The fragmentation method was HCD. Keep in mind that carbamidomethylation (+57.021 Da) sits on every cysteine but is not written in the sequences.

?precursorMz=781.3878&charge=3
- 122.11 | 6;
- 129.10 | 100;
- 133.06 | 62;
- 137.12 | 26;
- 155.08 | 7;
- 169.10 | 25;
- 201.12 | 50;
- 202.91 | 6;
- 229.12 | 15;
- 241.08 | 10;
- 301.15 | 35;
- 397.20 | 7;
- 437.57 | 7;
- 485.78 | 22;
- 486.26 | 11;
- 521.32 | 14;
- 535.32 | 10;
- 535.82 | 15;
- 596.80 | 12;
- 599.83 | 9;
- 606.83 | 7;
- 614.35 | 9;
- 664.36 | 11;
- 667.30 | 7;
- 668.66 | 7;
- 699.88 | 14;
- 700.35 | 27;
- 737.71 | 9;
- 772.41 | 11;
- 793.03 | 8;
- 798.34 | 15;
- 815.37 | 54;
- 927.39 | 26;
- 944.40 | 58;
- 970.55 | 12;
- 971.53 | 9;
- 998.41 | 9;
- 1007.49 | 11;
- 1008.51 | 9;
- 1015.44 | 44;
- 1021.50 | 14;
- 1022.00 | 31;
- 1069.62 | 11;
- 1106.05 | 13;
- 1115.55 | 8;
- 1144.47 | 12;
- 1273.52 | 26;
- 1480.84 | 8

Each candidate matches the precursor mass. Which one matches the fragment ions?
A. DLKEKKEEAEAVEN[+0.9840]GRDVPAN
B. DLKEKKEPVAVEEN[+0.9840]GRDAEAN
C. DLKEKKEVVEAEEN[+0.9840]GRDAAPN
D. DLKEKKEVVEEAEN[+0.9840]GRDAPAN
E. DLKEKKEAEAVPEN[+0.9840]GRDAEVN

(D)

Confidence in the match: high, 98%
Interpreted peaks:
133.06,y1
169.10,int AP
201.12,a2
229.12,b2
301.15,y3
485.78,b8++
486.26,b4
535.32,b9++
599.83,b10++
614.35,b5
664.36,b11++
699.88,b12++
798.34,y8-NH3
815.37,y8
927.39,y9-NH3
944.40,y9
970.55,b8
998.41,y10-NH3
1015.44,y10
1021.50,b18++
1022.00,b18++ 13C
1069.62,b9
1144.47,y11
1273.52,y12